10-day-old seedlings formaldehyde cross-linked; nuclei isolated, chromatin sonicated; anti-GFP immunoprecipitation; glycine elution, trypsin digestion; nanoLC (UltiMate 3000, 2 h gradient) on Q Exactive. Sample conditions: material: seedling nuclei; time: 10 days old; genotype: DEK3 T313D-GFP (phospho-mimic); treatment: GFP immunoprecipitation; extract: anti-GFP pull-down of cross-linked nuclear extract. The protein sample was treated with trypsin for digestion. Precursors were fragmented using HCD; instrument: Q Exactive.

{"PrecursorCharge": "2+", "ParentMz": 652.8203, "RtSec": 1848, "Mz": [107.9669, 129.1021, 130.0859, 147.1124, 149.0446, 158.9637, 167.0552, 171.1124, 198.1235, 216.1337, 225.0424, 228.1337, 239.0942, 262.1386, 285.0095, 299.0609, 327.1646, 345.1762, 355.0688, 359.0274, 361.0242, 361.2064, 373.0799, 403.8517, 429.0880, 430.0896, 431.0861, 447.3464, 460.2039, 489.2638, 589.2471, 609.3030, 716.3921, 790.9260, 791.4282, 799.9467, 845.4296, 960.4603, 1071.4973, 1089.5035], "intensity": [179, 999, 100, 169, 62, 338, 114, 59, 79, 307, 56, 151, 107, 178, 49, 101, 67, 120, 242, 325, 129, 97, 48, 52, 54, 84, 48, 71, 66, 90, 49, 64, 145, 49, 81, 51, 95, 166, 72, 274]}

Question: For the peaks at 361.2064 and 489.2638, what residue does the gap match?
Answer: Here the gap is 128.0574, a match for glutamine (Q) with its residue mass of 128.0586.

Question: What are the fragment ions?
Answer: y1 = 147.1124, y2 = 262.1386, y3 = 361.2064, y4 = 489.2638, y7 = 716.3921, y8 = 845.4296, y9 = 960.4603, y10 = 1089.5035, y11^2+ = 609.3030, b2 = 216.1337, b3 = 345.1762, b4 = 460.2039, b5 = 589.2471, y1-H2O = 129.1021, y1-NH3 = 130.0859, y10-H2O = 1071.4973, b2-H2O = 198.1235, b3-H2O = 327.1646, int GGI = 228.1337

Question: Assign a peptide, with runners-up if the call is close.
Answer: SKEDEGGIQVDK (99%)

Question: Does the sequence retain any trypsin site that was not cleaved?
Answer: missed=1; after K2.